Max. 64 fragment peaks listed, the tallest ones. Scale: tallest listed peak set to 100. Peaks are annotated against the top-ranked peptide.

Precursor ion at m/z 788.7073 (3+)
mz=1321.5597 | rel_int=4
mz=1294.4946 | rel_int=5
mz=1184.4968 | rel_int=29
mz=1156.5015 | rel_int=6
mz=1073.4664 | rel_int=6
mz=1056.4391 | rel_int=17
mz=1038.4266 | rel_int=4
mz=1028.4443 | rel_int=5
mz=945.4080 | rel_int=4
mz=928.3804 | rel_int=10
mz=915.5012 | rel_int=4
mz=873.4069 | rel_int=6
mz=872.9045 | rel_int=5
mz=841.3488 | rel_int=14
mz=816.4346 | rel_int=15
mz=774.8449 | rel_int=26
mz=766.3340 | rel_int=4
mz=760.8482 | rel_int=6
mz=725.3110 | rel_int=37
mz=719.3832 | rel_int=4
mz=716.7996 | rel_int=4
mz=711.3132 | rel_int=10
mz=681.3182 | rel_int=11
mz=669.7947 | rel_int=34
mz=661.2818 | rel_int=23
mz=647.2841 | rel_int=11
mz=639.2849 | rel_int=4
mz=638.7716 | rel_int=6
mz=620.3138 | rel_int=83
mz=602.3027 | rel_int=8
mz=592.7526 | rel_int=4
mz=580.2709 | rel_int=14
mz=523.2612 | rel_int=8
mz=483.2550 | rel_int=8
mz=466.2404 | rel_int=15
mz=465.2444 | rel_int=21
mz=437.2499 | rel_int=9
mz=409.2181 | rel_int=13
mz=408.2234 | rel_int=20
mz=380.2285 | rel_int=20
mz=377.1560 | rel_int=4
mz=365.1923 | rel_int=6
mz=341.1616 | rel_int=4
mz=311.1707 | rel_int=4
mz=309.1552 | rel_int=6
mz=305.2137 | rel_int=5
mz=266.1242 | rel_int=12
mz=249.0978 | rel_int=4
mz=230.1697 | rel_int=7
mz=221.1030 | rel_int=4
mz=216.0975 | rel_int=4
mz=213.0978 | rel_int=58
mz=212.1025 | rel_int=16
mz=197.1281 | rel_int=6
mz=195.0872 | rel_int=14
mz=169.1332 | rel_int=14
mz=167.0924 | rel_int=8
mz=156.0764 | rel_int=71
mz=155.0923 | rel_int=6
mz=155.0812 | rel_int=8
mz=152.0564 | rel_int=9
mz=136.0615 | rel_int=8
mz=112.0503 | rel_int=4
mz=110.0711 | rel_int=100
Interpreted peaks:
y1 +H: 156.08
y2 +G: 213.10
y4 +PV: 409.22
y5 +G: 466.24
y6 +G: 523.26
y7 +P: 620.31
y8 +V: 719.38
y9 +P: 816.43
y10 +V: 915.50
b1 +(tmtpro)-C(cam): 465.24
b2 +D: 580.27
b3 +T: 681.32
b4 +C(cam): 841.35
b5 +S: 928.38
b6 +Q: 1056.44
b7 +Q: 1184.50
b8 +H: 1321.56
b8++: 661.28
b9++ +Q: 725.31
b10++ +V: 774.84
b12++ +PV: 872.90
y2-H2O: 195.09
b6-H2O: 1038.43
b9-NH3++: 716.80
b10-NH3++: 766.33
a1: 437.25
a6: 1028.44
a7: 1156.50
internal PG: 155.08
internal VP-CO: 169.13
internal VP: 197.13
internal PGG: 212.10
internal SQ: 216.10
internal QH: 266.12
internal PGGP: 309.16
internal VPGG: 311.17
internal HQV: 365.19
internal PVPGG: 408.22
H immonium: 110.07
tag ion: 305.21
b12++ isotope: 873.41
Top hit: (tmtpro)-C(cam)DTC(cam)SQQHQVPVPGGPVGH
Confidence in the match: confident, 99%
Modifications: a TMTpro tag on the N-terminus, carbamidomethylation on C1 and carbamidomethylation on C4
Theoretical neutral mass: 2363.1071 Da
Precursor mass error: -3.0 ppm
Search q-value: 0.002
Source protein: Laminin subunit alpha-5 (LAMA5, O15230)
Measured neutral mass: 2363.100 Da
Peptide ends: one end was not made by the enzyme
Residues whose order the peaks leave open: P16-V17

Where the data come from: Sampled organism(s): Homo sapiens. Protein digestion was performed with trypsin. For these measurements the instrument was Orbitrap Exploris 480 and fragmentation was done by HCD.